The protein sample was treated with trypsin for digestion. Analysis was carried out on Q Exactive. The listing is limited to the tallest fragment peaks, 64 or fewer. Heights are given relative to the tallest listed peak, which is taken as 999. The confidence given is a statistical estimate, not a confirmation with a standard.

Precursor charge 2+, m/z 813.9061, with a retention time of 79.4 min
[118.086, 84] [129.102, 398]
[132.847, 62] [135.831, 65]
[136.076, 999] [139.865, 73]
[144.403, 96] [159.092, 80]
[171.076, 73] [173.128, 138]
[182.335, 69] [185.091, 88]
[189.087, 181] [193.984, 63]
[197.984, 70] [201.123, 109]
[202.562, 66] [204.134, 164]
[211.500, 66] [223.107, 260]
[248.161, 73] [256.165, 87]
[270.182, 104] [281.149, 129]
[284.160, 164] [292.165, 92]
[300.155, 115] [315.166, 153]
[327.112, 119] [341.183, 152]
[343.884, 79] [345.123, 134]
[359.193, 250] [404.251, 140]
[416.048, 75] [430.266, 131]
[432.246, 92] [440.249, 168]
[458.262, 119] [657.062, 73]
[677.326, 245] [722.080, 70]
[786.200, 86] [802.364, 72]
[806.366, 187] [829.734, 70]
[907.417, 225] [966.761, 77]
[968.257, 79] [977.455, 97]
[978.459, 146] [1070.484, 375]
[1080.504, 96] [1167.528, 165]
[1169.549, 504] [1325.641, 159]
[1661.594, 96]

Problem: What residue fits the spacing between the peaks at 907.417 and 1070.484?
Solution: A residue mass of 163.063, that of tyrosine (Y), matches the observed gap of 163.067.

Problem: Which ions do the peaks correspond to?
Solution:
136.076 imm Y
1169.549 y11
129.102 y1-H2O
1070.484 y10
359.193 b4
677.326 y7
907.417 y9
806.366 y8
189.087 b2
440.249 b5-H2O
204.134 y2
284.160 b3-H2O
1325.641 y13
315.166 y3-H2O
341.183 b4-H2O
173.128 internal SL-CO
430.266 a5
458.262 b5
201.123 internal SL
270.182 internal LGV
432.246 y4
256.165 internal GVV
171.076 b2-H2O

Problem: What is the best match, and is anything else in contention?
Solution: TSLGVVYTEGGMVEGK
Certainty: 0.99
Runners-up: nothing close

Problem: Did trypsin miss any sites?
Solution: There are none.